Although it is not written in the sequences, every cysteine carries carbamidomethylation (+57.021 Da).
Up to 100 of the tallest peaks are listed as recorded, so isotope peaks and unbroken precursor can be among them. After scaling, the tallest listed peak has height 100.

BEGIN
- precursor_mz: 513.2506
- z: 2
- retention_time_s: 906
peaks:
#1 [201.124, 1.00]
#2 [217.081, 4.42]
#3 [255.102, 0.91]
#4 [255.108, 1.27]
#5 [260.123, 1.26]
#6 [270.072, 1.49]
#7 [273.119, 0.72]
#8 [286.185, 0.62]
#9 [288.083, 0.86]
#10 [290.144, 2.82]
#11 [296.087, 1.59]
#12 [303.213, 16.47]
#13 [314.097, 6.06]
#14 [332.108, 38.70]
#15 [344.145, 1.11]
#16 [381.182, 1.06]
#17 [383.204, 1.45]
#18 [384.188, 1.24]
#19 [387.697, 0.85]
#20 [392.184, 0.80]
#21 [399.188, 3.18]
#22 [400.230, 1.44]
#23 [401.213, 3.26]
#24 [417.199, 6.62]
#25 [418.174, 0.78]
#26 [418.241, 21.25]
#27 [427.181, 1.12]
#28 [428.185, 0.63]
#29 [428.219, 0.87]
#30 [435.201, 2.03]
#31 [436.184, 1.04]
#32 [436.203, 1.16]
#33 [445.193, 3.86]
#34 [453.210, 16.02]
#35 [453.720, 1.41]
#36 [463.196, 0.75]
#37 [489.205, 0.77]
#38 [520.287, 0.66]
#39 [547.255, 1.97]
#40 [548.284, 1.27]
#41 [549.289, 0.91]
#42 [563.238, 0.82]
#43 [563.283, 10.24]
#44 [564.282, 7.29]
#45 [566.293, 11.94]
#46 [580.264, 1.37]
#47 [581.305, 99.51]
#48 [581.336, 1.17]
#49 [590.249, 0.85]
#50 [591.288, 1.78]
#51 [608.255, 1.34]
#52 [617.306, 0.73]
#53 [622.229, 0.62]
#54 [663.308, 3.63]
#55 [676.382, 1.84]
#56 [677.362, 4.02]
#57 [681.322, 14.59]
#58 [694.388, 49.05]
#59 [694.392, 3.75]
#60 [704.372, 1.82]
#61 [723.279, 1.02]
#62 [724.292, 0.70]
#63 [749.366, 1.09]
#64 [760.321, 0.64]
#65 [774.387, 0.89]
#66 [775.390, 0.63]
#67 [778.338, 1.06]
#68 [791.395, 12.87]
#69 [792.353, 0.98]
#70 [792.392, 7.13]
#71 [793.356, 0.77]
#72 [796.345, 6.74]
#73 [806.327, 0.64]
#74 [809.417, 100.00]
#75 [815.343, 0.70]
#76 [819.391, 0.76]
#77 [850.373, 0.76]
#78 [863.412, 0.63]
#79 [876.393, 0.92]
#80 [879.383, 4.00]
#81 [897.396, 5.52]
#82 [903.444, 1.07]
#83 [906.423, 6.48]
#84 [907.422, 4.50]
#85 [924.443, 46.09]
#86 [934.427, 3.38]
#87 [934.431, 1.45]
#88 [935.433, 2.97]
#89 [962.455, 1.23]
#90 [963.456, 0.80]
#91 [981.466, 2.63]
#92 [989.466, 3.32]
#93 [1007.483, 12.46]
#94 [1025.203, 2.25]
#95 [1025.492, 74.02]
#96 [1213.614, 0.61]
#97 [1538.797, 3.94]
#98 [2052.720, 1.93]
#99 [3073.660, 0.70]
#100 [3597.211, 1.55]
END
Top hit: TDDLYDRK - 0.99
PTMs: none; Calculated monoisotopic mass: 1024.4825 Da; Share of listed intensity explained: 76%; Cleavages seen: 7 of 7
Peak assignments: 217.081 b2 | 286.185 y2-NH3 | 303.213 y2 | 314.097 b3-H2O | 332.108 b3 | 344.145 internal DDL | 392.184 internal DLY | 400.230 y3-H2O | 401.213 y3-NH3 | 417.199 a4 | 418.241 y3 | 427.181 b4-H2O | 428.185 b4-H2O iso1 | 435.201 internal YDR | 436.203 internal YDR iso1 | 445.193 b4 | 453.720 y7-H2O^2 | 548.284 internal LYDR | 549.289 internal LYDR iso1 | 580.264 a5 | 581.305 y4 | 590.249 b5-H2O | 608.255 b5 | 676.382 y5-H2O | 677.362 y5-NH3 | 694.388 y5 | 723.279 b6 | 791.395 y6-H2O | 792.392 y6-H2O iso1 | 809.417 y6 | 879.383 b7 | 906.423 y7-H2O | 907.422 y7-H2O iso1 | 924.443 y7 | 1025.492 precursor

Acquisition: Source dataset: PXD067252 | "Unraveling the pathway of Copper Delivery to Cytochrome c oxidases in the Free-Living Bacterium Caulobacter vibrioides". The sample comes from Caulobacter vibrioides NA1000. The sample: strain: NA1000; material: whole cells. The enzyme used for digestion was trypsin. The instrument in this experiment was timsTOF Pro.